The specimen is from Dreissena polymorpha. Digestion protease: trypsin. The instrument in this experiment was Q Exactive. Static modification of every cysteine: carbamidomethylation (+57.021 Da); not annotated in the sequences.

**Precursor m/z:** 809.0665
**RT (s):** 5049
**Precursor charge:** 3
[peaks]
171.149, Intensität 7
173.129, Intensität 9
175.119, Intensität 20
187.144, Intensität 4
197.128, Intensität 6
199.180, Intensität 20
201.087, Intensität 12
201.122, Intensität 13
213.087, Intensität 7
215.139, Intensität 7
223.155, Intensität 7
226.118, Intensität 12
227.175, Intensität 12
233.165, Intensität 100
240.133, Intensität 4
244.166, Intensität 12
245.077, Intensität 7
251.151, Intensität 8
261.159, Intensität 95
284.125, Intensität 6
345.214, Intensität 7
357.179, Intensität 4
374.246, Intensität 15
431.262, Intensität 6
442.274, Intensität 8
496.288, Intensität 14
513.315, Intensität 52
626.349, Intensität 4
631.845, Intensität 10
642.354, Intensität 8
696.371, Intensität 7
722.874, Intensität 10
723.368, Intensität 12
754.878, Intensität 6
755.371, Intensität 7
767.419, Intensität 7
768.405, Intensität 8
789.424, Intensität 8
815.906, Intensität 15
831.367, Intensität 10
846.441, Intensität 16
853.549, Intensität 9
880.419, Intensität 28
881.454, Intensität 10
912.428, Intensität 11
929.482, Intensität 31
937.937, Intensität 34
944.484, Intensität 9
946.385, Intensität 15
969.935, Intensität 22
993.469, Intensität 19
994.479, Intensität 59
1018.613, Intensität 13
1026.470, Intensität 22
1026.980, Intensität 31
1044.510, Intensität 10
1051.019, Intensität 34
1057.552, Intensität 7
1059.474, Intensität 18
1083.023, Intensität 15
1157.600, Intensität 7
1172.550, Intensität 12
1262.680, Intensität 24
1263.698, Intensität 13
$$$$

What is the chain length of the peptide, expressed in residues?
It has 20 residues.

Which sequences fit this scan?
FLILDEADRMLDM[+15.9949]GFEPQIR
Assignment confidence: fairly high
Competing matches: -

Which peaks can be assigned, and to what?
175.119 y1
199.180 int. LI-CO
201.087 int. EA
226.118 int. PQ
227.175 int. LI
233.165 a2
245.077 int. DE
261.159 b2
374.246 b3
496.288 y4-NH3
513.315 y4
642.354 y5
722.874 y12-CH4SO(2+)
754.878 y12(2+)
789.424 y6
846.441 y7
880.419 y15-CH4SO(2+)
912.428 y15(2+)
929.482 y8-CH4SO
937.937 y16-CH4SO(2+)
969.935 y16(2+)
993.469 y8
994.479 y17-CH4SO(2+)
1026.470 y17(2+)
1026.980 y17(2+) 13C
1044.510 y9-CH4SO
1051.019 y18-CH4SO(2+)
1083.023 y18(2+)
1157.600 y10-CH4SO

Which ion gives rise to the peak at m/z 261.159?
m/z 261.159: b2, the first 2 residues (FL), charge 1+.

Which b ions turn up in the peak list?
b2 and b3.

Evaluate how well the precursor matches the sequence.
The theoretical value, m/z 809.0679, yields a relative error of -1.7 ppm.

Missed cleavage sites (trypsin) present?
1 skipped, after R9.